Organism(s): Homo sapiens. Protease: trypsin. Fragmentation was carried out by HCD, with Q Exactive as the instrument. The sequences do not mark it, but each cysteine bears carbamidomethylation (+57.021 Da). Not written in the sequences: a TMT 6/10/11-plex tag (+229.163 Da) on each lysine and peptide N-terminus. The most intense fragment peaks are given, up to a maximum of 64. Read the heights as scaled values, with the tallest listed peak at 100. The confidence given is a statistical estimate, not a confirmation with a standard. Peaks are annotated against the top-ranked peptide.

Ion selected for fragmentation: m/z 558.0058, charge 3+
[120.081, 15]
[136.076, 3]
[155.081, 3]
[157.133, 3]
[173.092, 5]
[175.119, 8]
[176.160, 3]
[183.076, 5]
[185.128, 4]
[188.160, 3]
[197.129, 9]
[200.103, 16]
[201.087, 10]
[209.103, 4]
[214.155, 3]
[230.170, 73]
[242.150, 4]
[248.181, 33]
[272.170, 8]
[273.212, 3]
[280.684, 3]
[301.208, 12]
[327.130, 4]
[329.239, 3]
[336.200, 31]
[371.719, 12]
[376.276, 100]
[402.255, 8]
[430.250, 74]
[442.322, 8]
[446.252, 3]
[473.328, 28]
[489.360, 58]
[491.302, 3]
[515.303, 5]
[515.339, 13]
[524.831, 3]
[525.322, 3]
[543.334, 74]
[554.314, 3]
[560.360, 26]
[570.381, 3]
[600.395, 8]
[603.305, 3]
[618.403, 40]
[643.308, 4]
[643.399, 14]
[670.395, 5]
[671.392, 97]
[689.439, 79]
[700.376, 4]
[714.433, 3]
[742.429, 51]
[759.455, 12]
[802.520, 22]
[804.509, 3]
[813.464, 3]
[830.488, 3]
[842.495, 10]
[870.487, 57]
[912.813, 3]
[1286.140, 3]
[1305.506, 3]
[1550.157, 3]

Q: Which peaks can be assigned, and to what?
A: 376.28 -> y1, 489.36 -> y2, 618.40 -> y3, 689.44 -> y4, 802.52 -> y5, 301.21 -> b1, 430.25 -> b2, 543.33 -> b3, 671.39 -> b4, 742.43 -> b5, 870.49 -> b6, 600.40 -> y3-H2O, 525.32 -> b3-H2O, 273.21 -> a1, 402.26 -> a2, 515.34 -> a3, 643.40 -> a4, 714.43 -> a5, 842.50 -> a6, 157.13 -> IA-CO internal, 173.09 -> AE-CO internal, 183.08 -> AE-H2O internal, 185.13 -> IA internal, 200.10 -> QA internal, 201.09 -> AE internal, 214.16 -> LQ-CO internal, 242.15 -> LQ internal, 230.17 -> tag ion

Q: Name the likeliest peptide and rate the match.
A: AELQAQIAELK - secure, 99%

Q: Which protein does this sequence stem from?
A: Myosin-9 (MYH9, P35579), residues 1065 to 1075.

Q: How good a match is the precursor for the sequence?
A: Theoretical m/z 558.0064; mass error -1.0 ppm.

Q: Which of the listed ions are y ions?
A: y1, y2, y3, y4 and y5.